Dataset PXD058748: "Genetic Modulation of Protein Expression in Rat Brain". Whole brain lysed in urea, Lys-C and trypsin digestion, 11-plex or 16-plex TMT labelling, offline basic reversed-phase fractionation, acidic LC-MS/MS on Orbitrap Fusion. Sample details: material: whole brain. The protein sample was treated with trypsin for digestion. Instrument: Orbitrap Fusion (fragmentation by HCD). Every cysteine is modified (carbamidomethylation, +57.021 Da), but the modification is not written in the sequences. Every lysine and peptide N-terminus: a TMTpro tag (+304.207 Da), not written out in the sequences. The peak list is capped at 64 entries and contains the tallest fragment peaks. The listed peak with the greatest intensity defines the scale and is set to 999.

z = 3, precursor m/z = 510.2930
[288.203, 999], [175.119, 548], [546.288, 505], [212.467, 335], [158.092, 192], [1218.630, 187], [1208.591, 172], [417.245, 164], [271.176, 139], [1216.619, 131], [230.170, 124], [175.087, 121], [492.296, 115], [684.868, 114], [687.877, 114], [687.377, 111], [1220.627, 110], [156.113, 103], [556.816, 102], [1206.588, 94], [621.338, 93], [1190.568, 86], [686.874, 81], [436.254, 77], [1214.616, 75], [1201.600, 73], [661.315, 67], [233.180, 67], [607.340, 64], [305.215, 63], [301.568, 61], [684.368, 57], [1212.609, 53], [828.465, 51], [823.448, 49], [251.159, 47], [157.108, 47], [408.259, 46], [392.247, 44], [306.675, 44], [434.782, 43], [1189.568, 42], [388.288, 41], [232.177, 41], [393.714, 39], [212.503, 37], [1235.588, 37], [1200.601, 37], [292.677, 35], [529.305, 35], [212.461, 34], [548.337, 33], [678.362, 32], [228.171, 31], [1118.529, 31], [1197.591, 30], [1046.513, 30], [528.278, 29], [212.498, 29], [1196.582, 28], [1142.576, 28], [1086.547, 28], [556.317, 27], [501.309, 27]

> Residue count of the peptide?
The peptide is 7 residues long.

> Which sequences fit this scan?
MKDEELR 0.99

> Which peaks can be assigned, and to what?
y2 288.203; y1 175.119; y4 546.288; y1-NH3 158.092; y3 417.245; y2-NH3 271.176; b3++ 492.296; b4++ 556.816; b5++ 621.338; b1 436.254; y5 661.315; tag ion 305.215; y1-H2O 157.108; a1 408.259; b2++ 434.782; internal KD 548.337; y4-H2O 528.278

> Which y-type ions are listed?
y1, y2, y3, y4 and y5.

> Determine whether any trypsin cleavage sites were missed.
The enzyme failed to cut after K2, giving a count of 1.

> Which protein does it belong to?
Septin-5 (Septin5, Q9JJM9), residues 347 to 353 (shared; other genes: 1).

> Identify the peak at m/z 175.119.
The m/z 175.119 peak is y1, meaning the last residue (R), charge 1+.